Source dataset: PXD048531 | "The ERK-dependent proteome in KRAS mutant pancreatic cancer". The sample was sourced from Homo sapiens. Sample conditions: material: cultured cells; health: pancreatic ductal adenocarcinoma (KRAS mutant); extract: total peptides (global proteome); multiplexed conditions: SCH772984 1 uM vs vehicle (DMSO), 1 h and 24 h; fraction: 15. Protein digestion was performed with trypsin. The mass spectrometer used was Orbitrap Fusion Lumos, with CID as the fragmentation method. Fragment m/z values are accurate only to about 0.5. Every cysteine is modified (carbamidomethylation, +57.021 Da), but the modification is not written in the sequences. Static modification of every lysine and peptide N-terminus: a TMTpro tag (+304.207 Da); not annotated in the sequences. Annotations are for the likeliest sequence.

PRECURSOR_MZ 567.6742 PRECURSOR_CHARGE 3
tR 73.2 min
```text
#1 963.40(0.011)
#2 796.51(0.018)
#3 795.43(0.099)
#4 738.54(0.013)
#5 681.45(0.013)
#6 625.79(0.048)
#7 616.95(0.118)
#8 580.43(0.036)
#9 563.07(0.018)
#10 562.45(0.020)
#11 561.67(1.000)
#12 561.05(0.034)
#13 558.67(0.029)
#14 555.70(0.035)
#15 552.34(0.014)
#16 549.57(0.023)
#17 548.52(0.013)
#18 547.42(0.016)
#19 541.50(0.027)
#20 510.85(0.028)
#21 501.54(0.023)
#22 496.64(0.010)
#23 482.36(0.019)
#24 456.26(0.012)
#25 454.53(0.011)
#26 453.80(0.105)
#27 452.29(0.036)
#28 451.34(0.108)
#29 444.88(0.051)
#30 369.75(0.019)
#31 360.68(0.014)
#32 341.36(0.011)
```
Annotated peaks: y6-H2O 2+ (444.88), y1 (451.34), y1 13C (452.29), y6 2+ (453.80), y8 2+ (561.05), y2 (580.43), b9-H2O 2+ (616.95), b9 2+ (625.79), b4 (795.43), b4 13C (796.51)
Assignment: YITLPAGTEK
Confidence in the match: 99%
Elemental formula: C66[13C]14H131N13[15N]4O22; Calculated monoisotopic mass: 1700.0006 Da; Bond coverage: 4 of 9; Protein's organism: Homo sapiens; Residues whose order the peaks leave open: Y1-I2, T3-L4, P5-T8